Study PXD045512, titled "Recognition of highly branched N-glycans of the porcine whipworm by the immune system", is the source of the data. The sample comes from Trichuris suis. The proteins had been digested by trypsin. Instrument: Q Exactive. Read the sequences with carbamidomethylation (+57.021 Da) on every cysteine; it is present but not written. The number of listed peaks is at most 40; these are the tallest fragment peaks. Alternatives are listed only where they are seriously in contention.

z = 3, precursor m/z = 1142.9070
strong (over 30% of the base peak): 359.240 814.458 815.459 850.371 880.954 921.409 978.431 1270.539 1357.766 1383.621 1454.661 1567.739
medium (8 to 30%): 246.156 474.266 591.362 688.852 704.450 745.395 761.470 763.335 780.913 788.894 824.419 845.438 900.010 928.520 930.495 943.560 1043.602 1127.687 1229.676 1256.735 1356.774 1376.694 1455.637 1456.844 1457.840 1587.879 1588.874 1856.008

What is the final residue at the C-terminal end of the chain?
Arginine, written R.

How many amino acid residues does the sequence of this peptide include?
33 residues.

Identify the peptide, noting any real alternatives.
{"ILGAHVIGPNAGEM(ox)IAEAVIALEYGASCEDIAR": "firm"}

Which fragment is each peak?
y9 = 978.431, y11 = 1270.539, y13 = 1454.661, y7 = 850.371, y12 = 1383.621, y8 = 921.409, b18²⁺ = 880.954, y14 = 1567.739, y3 = 359.240, b14²⁺ = 688.852, b7 = 704.450, b17²⁺ = 845.438, b6 = 591.362, y6 = 763.335, y2 = 246.156, b19²⁺ = 930.495, b16²⁺ = 780.913, b11 = 1043.602, b15²⁺ = 745.395, b13 = 1229.676, b14 = 1376.694, y4 = 474.266, b8 = 761.470

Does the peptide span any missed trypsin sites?
The peptide contains none.

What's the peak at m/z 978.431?
The ion at m/z 978.431 is y9, corresponding to the last 9 residues (GASCEDIAR), charge 1+.

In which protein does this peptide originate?
Dihydrolipoyl dehydrogenase (M514_06698, A0A085NHL9), residues 460 to 492; it is shared, with other genes numbering 1.

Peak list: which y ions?
y2, y3, y4, y6, y7, y8, y9, y11, y12, y13 and y14.